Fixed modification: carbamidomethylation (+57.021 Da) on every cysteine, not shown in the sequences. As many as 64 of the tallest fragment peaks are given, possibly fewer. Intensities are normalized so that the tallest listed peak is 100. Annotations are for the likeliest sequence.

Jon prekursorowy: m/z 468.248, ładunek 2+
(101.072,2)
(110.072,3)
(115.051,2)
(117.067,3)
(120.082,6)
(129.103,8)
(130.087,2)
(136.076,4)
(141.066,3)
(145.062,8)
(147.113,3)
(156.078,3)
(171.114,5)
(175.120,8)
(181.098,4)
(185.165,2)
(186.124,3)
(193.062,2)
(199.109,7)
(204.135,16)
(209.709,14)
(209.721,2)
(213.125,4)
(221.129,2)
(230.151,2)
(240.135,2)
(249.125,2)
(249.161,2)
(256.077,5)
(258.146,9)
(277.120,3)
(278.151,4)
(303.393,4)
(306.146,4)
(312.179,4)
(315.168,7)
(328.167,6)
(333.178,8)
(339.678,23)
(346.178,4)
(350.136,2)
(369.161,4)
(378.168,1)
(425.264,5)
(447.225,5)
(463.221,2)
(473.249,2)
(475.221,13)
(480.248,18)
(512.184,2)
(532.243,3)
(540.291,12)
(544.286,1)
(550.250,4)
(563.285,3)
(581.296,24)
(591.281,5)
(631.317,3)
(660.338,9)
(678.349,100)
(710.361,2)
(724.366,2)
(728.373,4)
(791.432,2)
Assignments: 147.113 is y1; 204.135 is y2; 333.178 is y3; 480.248 is y4; 581.296 is y5; 678.349 is y6; 339.678 is y6++; 791.432 is y7; 145.062 is b2; 258.146 is b3; 129.103 is y1-H2O; 130.087 is y1-NH3; 186.124 is y2-H2O; 315.168 is y3-H2O; 463.221 is y4-NH3; 563.285 is y5-H2O; 660.338 is y6-H2O; 240.135 is b3-H2O; 117.067 is a2; 230.151 is a3; 171.114 is internal GL; 181.098 is internal PT-H2O; 199.109 is internal PT; 221.129 is internal TF-CO; 249.125 is internal TF; 277.120 is internal FE; 328.167 is internal PTF-H2O; 346.178 is internal PTF; 378.168 is internal TFE; 475.221 is internal PTFE; 532.243 is internal PTFEG; 120.082 is F immonium
Putative peptide: SGLPTFEGK
Conf.: 99%
Modified residues: none; Elemental formula: C42H66N10O14; Calculated monoisotopic mass: 934.4760 Da; Intensity explained: 71%; Backbone bonds with an ion: 7 of 8; Source protein: Branched-chain-amino-acid aminotransferase (Bcat, Q9VYD5); Taxon: Drosophila melanogaster; Stretches of unproven order: S1-G2

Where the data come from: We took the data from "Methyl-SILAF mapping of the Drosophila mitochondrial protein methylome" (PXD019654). Organism of origin: Drosophila melanogaster. The digest was prepared with trypsin. For these spectra the fragmentation method was HCD.